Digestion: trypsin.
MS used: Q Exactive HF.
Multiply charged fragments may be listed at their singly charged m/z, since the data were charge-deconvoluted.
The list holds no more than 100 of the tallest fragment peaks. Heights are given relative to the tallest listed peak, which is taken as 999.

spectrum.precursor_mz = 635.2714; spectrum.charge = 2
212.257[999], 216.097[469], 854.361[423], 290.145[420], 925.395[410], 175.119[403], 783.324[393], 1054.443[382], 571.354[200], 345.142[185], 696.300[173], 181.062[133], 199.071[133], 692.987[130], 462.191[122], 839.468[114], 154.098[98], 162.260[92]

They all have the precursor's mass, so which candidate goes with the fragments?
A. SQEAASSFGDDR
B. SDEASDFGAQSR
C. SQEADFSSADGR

A, SQEAASSFGDDR. b and y ions that find a matching peak: 10 for A, 1 for B and 6 for C.

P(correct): 99%
Ions assigned:
| m/z | ion |
|---|---|
| 175.119 | y1 |
| 290.145 | y2 |
| 462.191 | y4 |
| 696.300 | y6 |
| 783.324 | y7 |
| 854.361 | y8 |
| 925.395 | y9 |
| 1054.443 | y10 |
| 216.097 | b2 |
| 345.142 | b3 |
| 199.071 | b2-NH3 |